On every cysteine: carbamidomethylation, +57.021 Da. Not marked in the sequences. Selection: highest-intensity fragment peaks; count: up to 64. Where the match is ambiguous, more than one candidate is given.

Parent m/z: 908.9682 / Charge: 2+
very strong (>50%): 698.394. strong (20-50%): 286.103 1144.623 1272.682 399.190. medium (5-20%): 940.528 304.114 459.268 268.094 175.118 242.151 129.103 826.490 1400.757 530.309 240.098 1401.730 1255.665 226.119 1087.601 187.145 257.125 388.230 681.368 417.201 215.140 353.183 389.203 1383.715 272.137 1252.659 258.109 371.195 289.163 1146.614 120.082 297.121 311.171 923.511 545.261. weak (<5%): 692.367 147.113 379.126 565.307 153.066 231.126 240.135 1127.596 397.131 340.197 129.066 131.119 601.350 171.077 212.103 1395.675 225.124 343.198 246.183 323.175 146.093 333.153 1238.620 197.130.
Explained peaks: {"immonium F": 120.082, "y1": 175.118, "int(TL-CO)": 187.145, "int(TL-H2O)": 197.130, "int(TL)": 215.140, "int(PAA)": 240.135, "int(LQ)": 242.151, "int(QQ)": 257.125, "y2-NH3": 272.137, "b3-H2O": 286.103, "y2": 289.163, "b3": 304.114, "int(PAAA)": 311.171, "int(QGF)": 333.153, "int(NKP)": 340.197, "int(TLQ)": 343.198, "y3": 388.230, "a4": 389.203, "b4-H2O": 399.190, "b4": 417.201, "y4": 459.268, "y5": 530.309, "b5": 545.261, "y6": 601.350, "y7-NH3": 681.368, "y13-NH3++": 692.367, "y7": 698.394, "y8": 826.490, "y9-NH3": 923.511, "y9": 940.528, "y10": 1087.601, "y11-NH3": 1127.596, "y11": 1144.623, "y12-NH3": 1255.665, "y12": 1272.682, "y13-NH3": 1383.715, "y13": 1400.757}
Peptide call: N[+0.9840]STLQQGFNKPAAAVNR (confident)
Modified residues: deamidation on N1
Formula: C77H125N25O26
Monoisotopic mass: 1815.9228 Da
Backbone bonds with an ion: 14 of 16
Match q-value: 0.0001
Order not shown by the fragments: N1-T3

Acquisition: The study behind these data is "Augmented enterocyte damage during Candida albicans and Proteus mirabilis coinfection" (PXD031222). Organisms in this study: Candida albicans and Proteus mirabilis HI4320. Conditions of this sample: strain: HI4320; medium: KBM cell culture medium; treatment: none (unconditioned medium); time: 5 h. Protein cleavage by trypsin. Mass spectrometer used: Q Exactive HF.